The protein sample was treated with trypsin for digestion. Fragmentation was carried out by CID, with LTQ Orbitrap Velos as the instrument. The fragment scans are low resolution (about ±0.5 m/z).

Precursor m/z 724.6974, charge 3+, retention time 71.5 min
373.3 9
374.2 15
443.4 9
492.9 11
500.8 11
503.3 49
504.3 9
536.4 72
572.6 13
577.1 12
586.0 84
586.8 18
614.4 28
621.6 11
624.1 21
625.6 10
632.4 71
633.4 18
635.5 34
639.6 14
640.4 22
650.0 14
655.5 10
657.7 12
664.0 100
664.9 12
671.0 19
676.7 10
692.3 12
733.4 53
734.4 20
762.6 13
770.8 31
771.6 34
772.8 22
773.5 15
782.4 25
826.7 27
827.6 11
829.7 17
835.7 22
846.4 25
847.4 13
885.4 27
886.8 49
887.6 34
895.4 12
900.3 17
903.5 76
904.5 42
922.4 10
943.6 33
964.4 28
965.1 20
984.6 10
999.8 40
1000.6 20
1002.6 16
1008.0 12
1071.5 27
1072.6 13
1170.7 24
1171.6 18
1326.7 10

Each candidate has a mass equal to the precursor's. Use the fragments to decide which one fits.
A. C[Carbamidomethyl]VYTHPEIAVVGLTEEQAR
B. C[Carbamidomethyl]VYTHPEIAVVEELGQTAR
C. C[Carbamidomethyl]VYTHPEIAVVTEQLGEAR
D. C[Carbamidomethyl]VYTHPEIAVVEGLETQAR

Option A: C[Carbamidomethyl]VYTHPEIAVVGLTEEQAR.

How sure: confident, 99%
Peaks accounted for: 374.2: y3 | 492.9: y9-H2O++ | 500.8: b8++ | 503.3: y4 | 504.3: y4 isotope | 536.4: b9++ | 577.1: b10-H2O++ | 586.0: b10++ | 632.4: y5 | 633.4: y5 isotope | 635.5: b11++ | 664.0: b12++ | 733.4: y6 | 734.4: y6 isotope | 770.8: b14++ | 826.7: b15-H2O++ | 835.7: b15++ | 846.4: y7 | 847.4: y7 isotope | 900.3: b16++ | 903.5: y8 | 904.5: y8 isotope | 999.8: b18++ | 1002.6: y9 | 1071.5: b9 | 1072.6: b9 isotope | 1170.7: b10 | 1171.6: b10 isotope | 1326.7: b12